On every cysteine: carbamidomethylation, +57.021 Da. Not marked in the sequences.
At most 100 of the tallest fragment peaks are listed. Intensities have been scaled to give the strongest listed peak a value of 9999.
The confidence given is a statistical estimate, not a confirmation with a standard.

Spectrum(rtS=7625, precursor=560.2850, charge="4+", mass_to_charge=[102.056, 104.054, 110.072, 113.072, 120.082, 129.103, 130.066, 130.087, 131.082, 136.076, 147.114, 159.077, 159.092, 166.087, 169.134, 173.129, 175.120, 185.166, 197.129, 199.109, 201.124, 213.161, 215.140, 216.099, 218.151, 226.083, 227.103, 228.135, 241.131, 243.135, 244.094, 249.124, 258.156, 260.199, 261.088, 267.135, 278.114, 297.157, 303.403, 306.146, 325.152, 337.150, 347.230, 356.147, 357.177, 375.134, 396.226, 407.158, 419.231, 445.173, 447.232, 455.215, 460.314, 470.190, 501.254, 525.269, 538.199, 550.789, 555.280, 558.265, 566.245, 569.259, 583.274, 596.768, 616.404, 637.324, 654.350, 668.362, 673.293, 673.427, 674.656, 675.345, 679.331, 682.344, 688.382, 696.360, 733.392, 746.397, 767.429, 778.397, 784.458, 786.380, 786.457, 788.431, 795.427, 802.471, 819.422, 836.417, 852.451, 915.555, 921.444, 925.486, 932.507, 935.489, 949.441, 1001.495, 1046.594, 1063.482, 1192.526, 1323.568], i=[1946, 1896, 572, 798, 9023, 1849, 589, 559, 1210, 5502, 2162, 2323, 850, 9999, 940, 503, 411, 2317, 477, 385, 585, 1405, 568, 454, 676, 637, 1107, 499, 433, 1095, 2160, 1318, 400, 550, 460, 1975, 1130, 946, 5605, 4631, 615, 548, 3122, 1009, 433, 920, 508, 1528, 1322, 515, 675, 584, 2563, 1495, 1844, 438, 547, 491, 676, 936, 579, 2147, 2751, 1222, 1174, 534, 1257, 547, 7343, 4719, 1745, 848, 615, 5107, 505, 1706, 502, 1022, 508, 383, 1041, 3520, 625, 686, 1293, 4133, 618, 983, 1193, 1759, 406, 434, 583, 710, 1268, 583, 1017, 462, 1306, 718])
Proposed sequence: TREGNDLYNEMIEGGVISLK
Assignment confidence: very strong
Theoretical neutral mass: 2237.0998 Da
Precursor neutral mass: 2237.111 Da
Interpreted peaks:
147.114 y1
260.199 y2
347.230 y3
460.314 y4
616.404 y6
673.427 y7
802.471 y8
915.555 y9
1046.594 y10
258.156 b2
558.265 b5
673.293 b6
337.150 b6^2+
786.380 b7
949.441 b8
1063.482 b9
1192.526 b10
596.768 b10^2+
1323.568 b11
129.103 y1-H2O
130.087 y1-NH3
784.458 y8-H2O
241.131 b2-NH3
921.444 a8
226.083 int. EGG-H2O
244.094 int. EGG
357.177 int. IEGG
375.134 int. NEM
407.158 int. YNE
538.199 int. YNEM
102.056 E immonium
104.054 M immonium
136.076 Y immonium

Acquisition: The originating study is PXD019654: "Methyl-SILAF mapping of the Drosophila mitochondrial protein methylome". In terms of species, the sample is from Drosophila melanogaster. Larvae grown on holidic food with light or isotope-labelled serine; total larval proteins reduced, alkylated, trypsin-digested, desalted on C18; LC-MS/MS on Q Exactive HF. The proteins underwent trypsin digestion. Fragmentation used: HCD.